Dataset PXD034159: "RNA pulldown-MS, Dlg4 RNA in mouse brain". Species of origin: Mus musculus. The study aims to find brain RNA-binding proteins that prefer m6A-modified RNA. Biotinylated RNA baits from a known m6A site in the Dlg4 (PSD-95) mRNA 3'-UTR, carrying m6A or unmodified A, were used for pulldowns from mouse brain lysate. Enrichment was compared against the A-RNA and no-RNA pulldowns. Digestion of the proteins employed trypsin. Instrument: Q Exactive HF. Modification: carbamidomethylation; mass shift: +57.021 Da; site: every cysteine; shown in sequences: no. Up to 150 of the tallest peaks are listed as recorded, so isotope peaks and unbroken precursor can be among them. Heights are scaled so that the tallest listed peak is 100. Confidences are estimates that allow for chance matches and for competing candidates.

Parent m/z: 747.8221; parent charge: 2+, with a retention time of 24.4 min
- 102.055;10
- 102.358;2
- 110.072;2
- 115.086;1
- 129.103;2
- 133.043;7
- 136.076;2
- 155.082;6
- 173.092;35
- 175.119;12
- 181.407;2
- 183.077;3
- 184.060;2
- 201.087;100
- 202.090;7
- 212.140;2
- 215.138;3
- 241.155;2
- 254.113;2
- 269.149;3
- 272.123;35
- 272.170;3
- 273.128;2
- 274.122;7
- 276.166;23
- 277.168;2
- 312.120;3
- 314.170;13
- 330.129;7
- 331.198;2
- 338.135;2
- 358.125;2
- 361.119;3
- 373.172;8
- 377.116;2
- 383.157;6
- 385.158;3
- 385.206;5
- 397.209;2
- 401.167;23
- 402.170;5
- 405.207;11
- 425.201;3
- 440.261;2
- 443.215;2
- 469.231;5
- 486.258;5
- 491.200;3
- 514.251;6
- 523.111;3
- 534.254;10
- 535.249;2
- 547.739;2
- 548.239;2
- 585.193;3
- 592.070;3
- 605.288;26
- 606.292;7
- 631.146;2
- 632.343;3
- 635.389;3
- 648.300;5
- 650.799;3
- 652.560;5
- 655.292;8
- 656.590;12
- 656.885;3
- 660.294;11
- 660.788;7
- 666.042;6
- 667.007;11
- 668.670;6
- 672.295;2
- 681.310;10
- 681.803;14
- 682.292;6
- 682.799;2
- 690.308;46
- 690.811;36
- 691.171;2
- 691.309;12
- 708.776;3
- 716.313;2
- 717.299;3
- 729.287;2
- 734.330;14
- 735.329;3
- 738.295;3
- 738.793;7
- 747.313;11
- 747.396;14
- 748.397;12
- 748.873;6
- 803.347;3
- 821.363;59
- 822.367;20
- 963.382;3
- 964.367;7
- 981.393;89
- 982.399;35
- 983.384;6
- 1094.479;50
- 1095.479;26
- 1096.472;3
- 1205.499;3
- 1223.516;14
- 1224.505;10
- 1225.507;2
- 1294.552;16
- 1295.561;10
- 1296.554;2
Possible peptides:
- AEAELCSEAEETR (99%)
Elemental formula: C58H95N17O27S
Precursor error: -0.5 ppm
Matched intensity: 67%
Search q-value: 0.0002
Protein match: Myosin-14 (Myh14, Q6URW6)
Residues: 919-931
Neutral mass: 1493.630 Da
Peaks accounted for:
102.055  imm(E)
133.043  imm(C(cam))
173.092  a2
175.119  y1
183.077  b2-H2O
201.087  b2
202.090  b2 iso1
254.113  b3-H2O
272.123  b3
273.128  b3 iso1
274.122  int. LC
276.166  y2
277.168  y2 iso1
312.120  int. EAE-H2O
314.170  int. AEL
330.129  int. EAE
373.172  a4
383.157  b4-H2O
401.167  b4
402.170  b4 iso1
405.207  y3
443.215  int. EAEL
486.258  a5
491.200  y8 2+
514.251  b5
534.254  y4
547.739  y9 2+
548.239  y9 2+ iso1
605.288  y5
606.292  y5 iso1
716.313  y6-H2O
717.299  y6-NH3
734.330  y6
735.329  y6 iso1
803.347  y7-H2O
821.363  y7
822.367  y7 iso1
963.382  y8-H2O
964.367  y8-NH3
981.393  y8
982.399  y8 iso1
1094.479  y9
1095.479  y9 iso1
1205.499  y10-H2O
1223.516  y10
1294.552  y11
1295.561  y11 iso1
1296.554  y11 iso2